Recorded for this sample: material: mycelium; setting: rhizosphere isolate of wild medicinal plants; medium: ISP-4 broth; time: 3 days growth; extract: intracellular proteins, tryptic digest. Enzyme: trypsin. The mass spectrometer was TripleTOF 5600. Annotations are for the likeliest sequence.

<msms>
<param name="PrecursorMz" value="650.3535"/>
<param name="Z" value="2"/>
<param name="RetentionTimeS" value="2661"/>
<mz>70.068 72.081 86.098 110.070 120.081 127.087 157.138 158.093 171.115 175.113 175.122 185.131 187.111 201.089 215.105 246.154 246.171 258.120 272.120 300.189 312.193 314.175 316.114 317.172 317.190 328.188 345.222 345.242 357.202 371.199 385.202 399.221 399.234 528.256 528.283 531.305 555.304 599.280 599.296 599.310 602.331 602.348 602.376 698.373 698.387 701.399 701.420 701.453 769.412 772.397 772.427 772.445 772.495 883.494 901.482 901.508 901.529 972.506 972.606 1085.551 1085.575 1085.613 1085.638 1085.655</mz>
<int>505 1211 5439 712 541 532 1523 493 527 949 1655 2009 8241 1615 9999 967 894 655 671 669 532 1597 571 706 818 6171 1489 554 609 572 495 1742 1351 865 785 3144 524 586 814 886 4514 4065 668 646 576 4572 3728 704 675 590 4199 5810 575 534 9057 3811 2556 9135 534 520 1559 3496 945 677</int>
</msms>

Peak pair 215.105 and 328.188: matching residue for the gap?
A difference of 113.083 is observed; it matches leucine or isoleucine (L/I), residue mass 113.084.

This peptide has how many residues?
The peptide is 12 residues long.

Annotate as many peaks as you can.
175.122 y1 +R
246.154 y2 +A
345.222 y3 +V
531.305 y4 +W
602.348 y5 +A
701.399 y6 +V
772.445 y7 +A
901.482 y8 +E
1085.613 y10 +LA
215.105 b2 +DV
328.188 b3 +L
399.221 b4 +A
528.256 b5 +E
599.310 b6 +A
698.373 b7 +V
769.412 b8 +A
158.093 y1-NH3
883.494 y8-H2O
187.111 a2
300.189 a3
171.115 AV internal
201.089 AE internal
72.081 imm V
86.098 imm L/I

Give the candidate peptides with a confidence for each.
DVLAEAVAWVAR
Conf.: 99%

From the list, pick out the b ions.
b2, b3, b4, b5, b6, b7 and b8.

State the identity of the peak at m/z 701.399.
At m/z 701.399 the ion is y6, which denotes the last 6 residues (VAWVAR), charge 1+.